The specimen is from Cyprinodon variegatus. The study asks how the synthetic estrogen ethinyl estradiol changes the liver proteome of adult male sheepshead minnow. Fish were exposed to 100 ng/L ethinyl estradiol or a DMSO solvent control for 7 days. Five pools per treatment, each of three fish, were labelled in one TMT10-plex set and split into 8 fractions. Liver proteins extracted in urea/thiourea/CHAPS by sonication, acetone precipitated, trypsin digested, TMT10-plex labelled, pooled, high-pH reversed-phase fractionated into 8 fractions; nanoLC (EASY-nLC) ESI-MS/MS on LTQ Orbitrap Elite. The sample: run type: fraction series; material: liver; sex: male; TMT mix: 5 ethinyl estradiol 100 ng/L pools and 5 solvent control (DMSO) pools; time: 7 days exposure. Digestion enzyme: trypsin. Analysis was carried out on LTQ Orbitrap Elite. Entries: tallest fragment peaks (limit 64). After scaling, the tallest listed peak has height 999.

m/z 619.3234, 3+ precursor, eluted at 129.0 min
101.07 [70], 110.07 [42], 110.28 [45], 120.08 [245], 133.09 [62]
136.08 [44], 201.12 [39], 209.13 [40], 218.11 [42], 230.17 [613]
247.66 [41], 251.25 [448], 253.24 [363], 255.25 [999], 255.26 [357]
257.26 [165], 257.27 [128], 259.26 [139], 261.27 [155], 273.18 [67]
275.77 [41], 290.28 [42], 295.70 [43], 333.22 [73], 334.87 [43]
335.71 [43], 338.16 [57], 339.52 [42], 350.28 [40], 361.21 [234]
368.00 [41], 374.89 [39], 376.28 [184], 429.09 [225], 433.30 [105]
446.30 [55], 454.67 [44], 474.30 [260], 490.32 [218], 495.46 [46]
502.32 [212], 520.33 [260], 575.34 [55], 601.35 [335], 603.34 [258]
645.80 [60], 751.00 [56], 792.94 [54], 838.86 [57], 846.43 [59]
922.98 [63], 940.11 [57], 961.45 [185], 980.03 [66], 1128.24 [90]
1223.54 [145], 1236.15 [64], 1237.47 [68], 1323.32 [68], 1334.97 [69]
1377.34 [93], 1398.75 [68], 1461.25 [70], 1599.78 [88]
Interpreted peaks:
376.28: y1
520.33: y3
361.21: b1
474.30: b2
603.34: b3
846.43: b5
961.45: b6
1223.54: b8
502.32: y3-H2O
333.22: a1
446.30: a2
575.34: a3
101.07: Q immonium
120.08: F immonium
230.17: intact tag
Peptide call: (tmt)-MIEQDDFDIGSK(tmt) [0.99]
PTMs: a TMT 6/10/11-plex tag on the N-terminus and a TMT 6/10/11-plex tag on K12; Elemental formula: C75[13C]8H132N16[15N]2O27S; Calculated monoisotopic mass: 1854.9439 Da; Precursor error: +2.4 ppm; Backbone bonds with an ion: 8 of 11; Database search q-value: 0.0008